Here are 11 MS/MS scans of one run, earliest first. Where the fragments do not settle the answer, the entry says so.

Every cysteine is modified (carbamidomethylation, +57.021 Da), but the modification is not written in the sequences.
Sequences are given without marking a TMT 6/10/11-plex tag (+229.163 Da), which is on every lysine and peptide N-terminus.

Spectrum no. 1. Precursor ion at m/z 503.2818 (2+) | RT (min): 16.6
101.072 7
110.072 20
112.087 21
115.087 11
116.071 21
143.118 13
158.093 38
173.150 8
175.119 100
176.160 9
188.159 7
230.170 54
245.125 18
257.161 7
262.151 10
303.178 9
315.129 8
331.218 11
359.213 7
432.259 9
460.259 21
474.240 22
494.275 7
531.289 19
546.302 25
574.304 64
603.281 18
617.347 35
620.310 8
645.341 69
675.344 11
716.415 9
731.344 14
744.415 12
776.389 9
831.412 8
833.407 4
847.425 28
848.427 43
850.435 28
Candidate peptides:
1. TENAVSR: confident, 99%
Modifications: only the fixed ones | Chemical formula: C38[13C]4H73N12[15N]O15 | Explained intensity: 62% | Protein: Isoleucine--tRNA ligase, cytoplasmic (Iars1, Q8BU30) | Protein positions: 818-824 | Residues the ladder does not order: none
Matched peaks: 175.119 -> y1; 262.151 -> y2; 432.259 -> y4; 546.302 -> y5; 675.344 -> y6; 331.218 -> b1; 460.259 -> b2; 574.304 -> b3; 645.341 -> b4; 744.415 -> b5; 158.093 -> y1-NH3; 245.125 -> y2-NH3; 617.347 -> a4; 716.415 -> a5; 494.275 -> precursor-H2O++; 315.129 -> int(ENA); 112.087 -> immonium R-NH3; 230.170 -> intact tag

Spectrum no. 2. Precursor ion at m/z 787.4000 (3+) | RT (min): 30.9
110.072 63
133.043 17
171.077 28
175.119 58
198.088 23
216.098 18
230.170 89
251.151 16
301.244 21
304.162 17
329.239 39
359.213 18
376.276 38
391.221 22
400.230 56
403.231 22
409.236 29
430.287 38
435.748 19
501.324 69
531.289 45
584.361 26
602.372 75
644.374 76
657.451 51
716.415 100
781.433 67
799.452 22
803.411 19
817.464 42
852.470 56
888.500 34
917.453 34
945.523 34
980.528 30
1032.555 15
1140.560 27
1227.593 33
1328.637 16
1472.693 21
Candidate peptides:
1. VTATNTAGSTSCQAHLQVER: confident, 99%
Modifications: only the fixed ones | Chemical formula: C93[13C]4H163N30[15N]O35S | Explained intensity: 81% | Protein: Titin (Ttn, A2ASS6) | Protein positions: 33656-33675 | Residues the ladder does not order: none
Matched peaks: 175.119 -> y1; 304.162 -> y2; 403.231 -> y3; 531.289 -> y4; 644.374 -> y5; 781.433 -> y6; 391.221 -> y6++; 852.470 -> y7; 980.528 -> y8; 1140.560 -> y9; 1227.593 -> y10; 1328.637 -> y11; 1472.693 -> y13; 329.239 -> b1; 430.287 -> b2; 501.324 -> b3; 602.372 -> b4; 716.415 -> b5; 817.464 -> b6; 888.500 -> b7; 945.523 -> b8; 1032.555 -> b9; 584.361 -> b4-H2O; 799.452 -> b6-H2O; 301.244 -> a1; 198.088 -> int(TN-H2O); 216.098 -> int(TN); 251.151 -> int(HL); 110.072 -> immonium H; 133.043 -> immonium C(cam); 230.170 -> intact tag

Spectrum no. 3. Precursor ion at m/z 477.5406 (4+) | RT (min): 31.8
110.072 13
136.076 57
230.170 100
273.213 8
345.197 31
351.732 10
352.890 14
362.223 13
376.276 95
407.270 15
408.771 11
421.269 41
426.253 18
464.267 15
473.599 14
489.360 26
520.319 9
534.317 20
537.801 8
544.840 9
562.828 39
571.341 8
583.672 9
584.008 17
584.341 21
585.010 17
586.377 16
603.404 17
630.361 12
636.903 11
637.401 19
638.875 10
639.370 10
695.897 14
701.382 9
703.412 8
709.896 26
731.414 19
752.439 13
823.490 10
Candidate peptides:
1. DKRPEGYNLK: confident, 99%
Modifications: only the fixed ones | Chemical formula: C77[13C]12H146N19[15N]3O23 | Explained intensity: 64% | Residues the ladder does not order: R3-E5
Matched peaks: 376.276 -> y1; 489.360 -> y2; 603.404 -> y3; 823.490 -> y5; 345.197 -> b1; 351.732 -> b2++; 362.223 -> b5+++; 571.341 -> b6++; 709.896 -> b8++; 473.599 -> b8+++; 586.377 -> y3-NH3; 421.269 -> b3-NH3++; 534.317 -> b5-NH3++; 562.828 -> b6-NH3++; 701.382 -> b8-NH3++; 136.076 -> immonium Y; 230.170 -> intact tag

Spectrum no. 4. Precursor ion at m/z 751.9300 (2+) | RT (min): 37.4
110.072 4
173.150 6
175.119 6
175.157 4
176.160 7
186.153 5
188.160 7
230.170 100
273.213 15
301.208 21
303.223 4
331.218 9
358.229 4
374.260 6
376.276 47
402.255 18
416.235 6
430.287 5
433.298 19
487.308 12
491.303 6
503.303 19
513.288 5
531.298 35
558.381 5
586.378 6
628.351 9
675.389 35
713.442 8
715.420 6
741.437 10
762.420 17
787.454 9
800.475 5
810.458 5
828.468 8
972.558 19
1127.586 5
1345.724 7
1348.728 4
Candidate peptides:
1. ATEPLSPSDK: confident, 99%
Modifications: only the fixed ones | Chemical formula: C60[13C]8H113N13[15N]2O22 | Explained intensity: 74% | Protein: ATP-dependent RNA helicase SUPV3L1, mitochondrial (Supv3l1, Q80YD1) | Protein positions: 720-729 | Residues the ladder does not order: P7-S8
Matched peaks: 376.276 -> y1; 491.303 -> y2; 675.389 -> y4; 762.420 -> y5; 972.558 -> y7; 301.208 -> b1; 402.255 -> b2; 531.298 -> b3; 628.351 -> b4; 741.437 -> b5; 828.468 -> b6; 1127.586 -> b9; 513.288 -> b3-H2O; 810.458 -> b6-H2O; 273.213 -> a1; 374.260 -> a2; 503.303 -> a3; 713.442 -> a5; 800.475 -> a6; 230.170 -> intact tag

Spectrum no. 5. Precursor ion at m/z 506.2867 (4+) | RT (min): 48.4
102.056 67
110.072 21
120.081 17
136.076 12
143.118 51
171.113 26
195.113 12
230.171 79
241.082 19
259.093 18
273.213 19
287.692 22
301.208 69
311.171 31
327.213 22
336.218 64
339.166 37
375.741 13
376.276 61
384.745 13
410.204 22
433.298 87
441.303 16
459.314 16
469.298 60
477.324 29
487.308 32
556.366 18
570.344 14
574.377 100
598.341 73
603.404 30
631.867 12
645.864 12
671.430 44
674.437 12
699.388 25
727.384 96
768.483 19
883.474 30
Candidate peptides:
1. APAEEVGIEEPPPTK: confident, 99%
Modifications: only the fixed ones | Chemical formula: C85[13C]8H150N18[15N]2O29 | Explained intensity: 77% | Protein: Titin (Ttn, A2ASS6) | Protein positions: 10494-10508 | Residues the ladder does not order: P2-A3, V6-G7, I8-E10
Matched peaks: 376.276 -> y1; 477.324 -> y2; 574.377 -> y3; 287.692 -> y3++; 671.430 -> y4; 336.218 -> y4++; 768.483 -> y5; 384.745 -> y5++; 301.208 -> b1; 469.298 -> b3; 598.341 -> b4; 727.384 -> b5; 883.474 -> b7; 459.314 -> y2-H2O; 556.366 -> y3-H2O; 327.213 -> y4-H2O++; 375.741 -> y5-H2O++; 273.213 -> a1; 441.303 -> a3; 570.344 -> a4; 699.388 -> a5; 143.118 -> int(GI-CO); 171.113 -> int(GI); 195.113 -> int(PP); 241.082 -> int(EE-H2O); 259.093 -> int(EE); 102.056 -> immonium E; 230.171 -> intact tag

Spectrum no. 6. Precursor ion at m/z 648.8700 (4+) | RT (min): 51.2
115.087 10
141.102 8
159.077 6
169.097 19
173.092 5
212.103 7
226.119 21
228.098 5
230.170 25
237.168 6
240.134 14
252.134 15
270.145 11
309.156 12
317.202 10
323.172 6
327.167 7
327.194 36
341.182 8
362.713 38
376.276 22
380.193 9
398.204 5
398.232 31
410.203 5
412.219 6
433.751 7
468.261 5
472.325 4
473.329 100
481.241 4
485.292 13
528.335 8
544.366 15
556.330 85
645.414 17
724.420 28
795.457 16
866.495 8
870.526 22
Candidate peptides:
1. SPAAPAAASASLSPATAAPQTAPK: probable, 90%
Modifications: only the fixed ones | Chemical formula: C108[13C]8H192N28[15N]2O36 | Explained intensity: 75% | Protein: Nascent polypeptide-associated complex subunit alpha, muscle-specific form (Naca, P70670) | Protein positions: 1647-1670 | Residues the ladder does not order: P2-A3, P5-A6, S9-A18, P19-Q20
Matched peaks: 376.276 -> y1; 473.329 -> y2; 237.168 -> y2++; 544.366 -> y3; 645.414 -> y4; 870.526 -> y6; 317.202 -> b1; 485.292 -> b3; 556.330 -> b4; 724.420 -> b6; 795.457 -> b7; 866.495 -> b8; 528.335 -> a4; 141.102 -> int(PA-CO); 159.077 -> int(AS); 169.097 -> int(PA); 173.092 -> int(AT); 226.119 -> int(PQ); 240.134 -> int(PAA); 252.134 -> int(PAT-H2O); 270.145 -> int(PAT); 309.156 -> int(PQT-H2O); 327.167 -> int(PQT); 341.182 -> int(PATA); 398.204 -> int(APQT); 412.219 -> int(PATAA); 230.170 -> intact tag

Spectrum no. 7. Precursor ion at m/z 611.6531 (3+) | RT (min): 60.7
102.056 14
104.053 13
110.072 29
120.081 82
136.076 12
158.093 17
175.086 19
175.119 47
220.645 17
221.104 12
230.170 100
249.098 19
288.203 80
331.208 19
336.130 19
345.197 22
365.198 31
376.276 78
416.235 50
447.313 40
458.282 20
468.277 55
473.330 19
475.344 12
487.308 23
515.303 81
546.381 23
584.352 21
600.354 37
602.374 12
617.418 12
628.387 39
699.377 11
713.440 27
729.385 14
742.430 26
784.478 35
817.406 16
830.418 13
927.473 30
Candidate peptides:
1. THFNLPM[Oxidation]DMVNLR: possible, 45%
2. THFNLPMDM[Oxidation]VNLR: possible, 40%
The peaks do not settle the modification site.
Protein: Nebulin-related-anchoring protein (Nrap, Q80XB4) | Protein positions: 623-635
Matched peaks (first sequence): 175.119 -> y1; 288.203 -> y2; 468.277 -> b2; 729.385 -> b4; 365.198 -> b4++; 158.093 -> y1-NH3; 830.418 -> y7-CH4SO; 927.473 -> y8-CH4SO; 104.053 -> immonium M; 110.072 -> immonium H; 120.081 -> immonium F; 230.170 -> intact tag
Another precursor seems to contribute: AEIGIAMGSGTAVAK/3 at m/z 612.02, with 376.276 -> y1; 447.313 -> y2; 546.381 -> y3; 600.354 -> b4; 617.418 -> y4; 713.440 -> b5; 784.478 -> b6

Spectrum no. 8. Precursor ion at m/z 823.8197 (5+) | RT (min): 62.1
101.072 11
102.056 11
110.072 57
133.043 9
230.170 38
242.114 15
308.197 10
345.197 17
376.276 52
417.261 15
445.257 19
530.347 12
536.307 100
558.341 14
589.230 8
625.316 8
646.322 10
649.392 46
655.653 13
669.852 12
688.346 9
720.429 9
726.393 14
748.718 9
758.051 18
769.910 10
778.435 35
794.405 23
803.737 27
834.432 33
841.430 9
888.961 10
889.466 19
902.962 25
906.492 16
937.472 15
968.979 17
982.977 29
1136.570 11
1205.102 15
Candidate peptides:
1. ESEKENYLSEHCPPLHIPGSMSEVQELCK: confident, 99%
Modifications: only the fixed ones | Chemical formula: C169[13C]12H287N42[15N]3O57S3 | Explained intensity: 82% | Protein: Troponin I, fast skeletal muscle (Tnni2, P13412) | Protein positions: 38-66 | Residues the ladder does not order: E1-Y7, P13-L15, P18-V24
Matched peaks: 376.276 -> y1; 536.307 -> y2; 649.392 -> y3; 778.435 -> y4; 906.492 -> y5; 669.852 -> b7++; 726.393 -> b8++; 769.910 -> b9++; 834.432 -> b10++; 902.962 -> b11++; 982.977 -> b12++; 655.653 -> b12+++; 1136.570 -> b15++; 758.051 -> b15+++; 1205.102 -> b16++; 803.737 -> b16+++; 841.430 -> b17+++; 889.466 -> y5-NH3; 242.114 -> int(PGS); 308.197 -> int(PPL); 445.257 -> int(PPLH); 558.341 -> int(PPLHI); 589.230 -> int(PGSMSE); 101.072 -> immonium Q; 102.056 -> immonium E; 110.072 -> immonium H; 133.043 -> immonium C(cam); 230.170 -> intact tag

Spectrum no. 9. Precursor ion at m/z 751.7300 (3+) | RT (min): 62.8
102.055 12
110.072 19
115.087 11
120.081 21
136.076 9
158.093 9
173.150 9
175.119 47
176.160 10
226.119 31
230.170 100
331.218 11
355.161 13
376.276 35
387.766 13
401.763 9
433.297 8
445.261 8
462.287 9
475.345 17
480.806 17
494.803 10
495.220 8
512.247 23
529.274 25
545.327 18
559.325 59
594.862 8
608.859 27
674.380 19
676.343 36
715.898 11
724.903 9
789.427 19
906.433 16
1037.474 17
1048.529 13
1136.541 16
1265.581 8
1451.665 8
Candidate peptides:
1. TNKWEVMTEFPQER: confident, 99%
Modifications: only the fixed ones | Chemical formula: C95[13C]8H159N23[15N]2O29S | Explained intensity: 74% | Protein: Kelch-like protein 41 (Klhl41, A2AUC9) | Protein positions: 519-532 | Residues the ladder does not order: P11-E13
Matched peaks: 175.119 -> y1; 529.274 -> y4; 676.343 -> y5; 906.433 -> y7; 1037.474 -> y8; 1136.541 -> y9; 1265.581 -> y10; 1451.665 -> y11; 331.218 -> b1; 445.261 -> b2; 401.763 -> b3++; 494.803 -> b4++; 559.325 -> b5++; 608.859 -> b6++; 674.380 -> b7++; 724.903 -> b8++; 789.427 -> b9++; 158.093 -> y1-NH3; 512.247 -> y4-NH3; 715.898 -> b8-H2O++; 226.119 -> int(PQ); 355.161 -> int(PQE); 102.055 -> immonium E; 120.081 -> immonium F; 230.170 -> intact tag

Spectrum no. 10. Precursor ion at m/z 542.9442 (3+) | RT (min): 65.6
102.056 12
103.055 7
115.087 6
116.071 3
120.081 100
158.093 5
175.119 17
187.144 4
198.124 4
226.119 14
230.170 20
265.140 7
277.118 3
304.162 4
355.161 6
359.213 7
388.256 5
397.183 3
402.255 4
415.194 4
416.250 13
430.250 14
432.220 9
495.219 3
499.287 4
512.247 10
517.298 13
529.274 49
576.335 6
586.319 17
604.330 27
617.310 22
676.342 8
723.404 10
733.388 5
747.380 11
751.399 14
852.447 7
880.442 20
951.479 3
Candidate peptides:
1. WTSFEAFPQER: confident, 99%
Modifications: only the fixed ones | Chemical formula: C73[13C]4H108N17[15N]O21 | Explained intensity: 85% | Protein: Kelch-like protein 40 (Klhl40, Q9D783) | Protein positions: 537-547 | Residues the ladder does not order: none
Matched peaks: 175.119 -> y1; 304.162 -> y2; 432.220 -> y3; 529.274 -> y4; 265.140 -> y4++; 676.342 -> y5; 747.380 -> y6; 512.247 -> y8++; 416.250 -> b1; 517.298 -> b2; 604.330 -> b3; 751.399 -> b4; 880.442 -> b5; 951.479 -> b6; 158.093 -> y1-NH3; 415.194 -> y3-NH3; 499.287 -> b2-H2O; 586.319 -> b3-H2O; 733.388 -> b4-H2O; 388.256 -> a1; 576.335 -> a3; 723.404 -> a4; 852.447 -> a5; 198.124 -> int(PQ-CO); 226.119 -> int(PQ); 277.118 -> int(FE); 355.161 -> int(PQE); 102.056 -> immonium E; 120.081 -> immonium F; 230.170 -> intact tag

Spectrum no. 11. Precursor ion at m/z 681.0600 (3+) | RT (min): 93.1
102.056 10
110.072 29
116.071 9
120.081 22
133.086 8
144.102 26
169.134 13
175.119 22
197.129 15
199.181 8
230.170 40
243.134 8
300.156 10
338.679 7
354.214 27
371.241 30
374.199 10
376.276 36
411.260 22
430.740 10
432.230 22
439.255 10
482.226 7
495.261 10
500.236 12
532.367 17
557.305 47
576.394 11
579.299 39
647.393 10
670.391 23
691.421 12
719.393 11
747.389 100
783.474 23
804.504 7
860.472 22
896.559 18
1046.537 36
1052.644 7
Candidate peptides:
1. SDFPAIEGVLLLGEPVR: confident, 99%
Modifications: only the fixed ones | Chemical formula: C91[13C]4H154N21[15N]O27 | Explained intensity: 67% | Protein: Haloacid dehalogenase-like hydrolase domain-containing 5 (Hdhd5, Q91WM2) | Protein positions: 183-199 | Residues the ladder does not order: S1-D2, P4-A5, G13-E14, P15-V16
Matched peaks: 175.119 -> y1; 371.241 -> y3; 557.305 -> y5; 670.391 -> y6; 783.474 -> y7; 896.559 -> y8; 1052.644 -> y10; 432.230 -> b2; 579.299 -> b3; 747.389 -> b5; 860.472 -> b6; 1046.537 -> b8; 354.214 -> y3-NH3; 719.393 -> a5; 169.134 -> int(PV-CO); 197.129 -> int(PV); 243.134 -> int(IE); 300.156 -> int(IEG); 102.056 -> immonium E; 120.081 -> immonium F; 230.170 -> intact tag

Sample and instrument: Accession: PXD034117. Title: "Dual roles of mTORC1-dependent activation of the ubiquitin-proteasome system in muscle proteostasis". The sample under study is from Mus musculus. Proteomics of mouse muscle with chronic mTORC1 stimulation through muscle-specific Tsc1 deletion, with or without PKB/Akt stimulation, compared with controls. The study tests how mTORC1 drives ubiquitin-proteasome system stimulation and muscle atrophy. Recorded for this sample: material: skeletal muscle. Digestion was done with trypsin. What were the spectra measured on? Q Exactive HF.